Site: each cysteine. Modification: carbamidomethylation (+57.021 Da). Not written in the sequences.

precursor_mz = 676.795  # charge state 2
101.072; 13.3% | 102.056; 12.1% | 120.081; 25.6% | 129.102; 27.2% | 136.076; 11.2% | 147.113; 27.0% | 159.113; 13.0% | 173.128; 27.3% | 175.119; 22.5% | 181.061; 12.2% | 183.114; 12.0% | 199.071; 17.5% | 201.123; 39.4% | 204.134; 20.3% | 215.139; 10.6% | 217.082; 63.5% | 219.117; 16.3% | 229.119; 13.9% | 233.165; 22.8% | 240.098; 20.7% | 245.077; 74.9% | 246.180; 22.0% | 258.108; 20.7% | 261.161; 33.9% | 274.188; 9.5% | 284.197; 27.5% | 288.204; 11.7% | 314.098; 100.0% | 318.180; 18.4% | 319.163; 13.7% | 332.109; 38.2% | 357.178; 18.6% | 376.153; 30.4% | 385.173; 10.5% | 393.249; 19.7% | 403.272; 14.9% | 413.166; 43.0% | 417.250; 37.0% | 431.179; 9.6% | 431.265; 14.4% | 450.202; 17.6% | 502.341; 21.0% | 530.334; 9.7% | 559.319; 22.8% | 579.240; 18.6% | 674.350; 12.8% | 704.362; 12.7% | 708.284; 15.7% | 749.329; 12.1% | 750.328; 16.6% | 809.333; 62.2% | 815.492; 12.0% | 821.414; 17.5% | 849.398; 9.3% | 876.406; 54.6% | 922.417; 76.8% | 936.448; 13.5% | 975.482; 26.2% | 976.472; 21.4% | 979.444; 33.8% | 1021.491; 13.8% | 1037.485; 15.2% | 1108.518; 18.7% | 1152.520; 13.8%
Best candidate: DESVITEEMN(+0.98)GK (strong)
PTMs: deamidation on N10 | Bond coverage: 10 of 11 | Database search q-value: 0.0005 | Source protein: Band 4.1-like protein 2 (Epb41l2, O70318) | Residues: 684-695 | Order not shown by the fragments: D1-E2
Fragment annotation:
314.098: b3-H2O
922.417: y8
245.077: b2
217.082: a2
809.333: y7
413.166: b4-H2O
332.109: b3
129.102: y1-H2O
147.113: y1
204.134: y2
1108.518: y10
579.240: y5
450.202: y4
708.284: y6
1021.491: y9
319.163: y3
102.056: immonium E
431.179: b4

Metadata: In terms of species, the sample is from Mus musculus. Conditions of this sample: material: retina; genotype: wild type; health: healthy; time: postnatal day 38; setting: dark rearing to postnatal day 28, then cyclic light rearing for 9 days; sex: female. Digestion: trypsin. For these measurements the instrument was Q Exactive and fragmentation was done by HCD.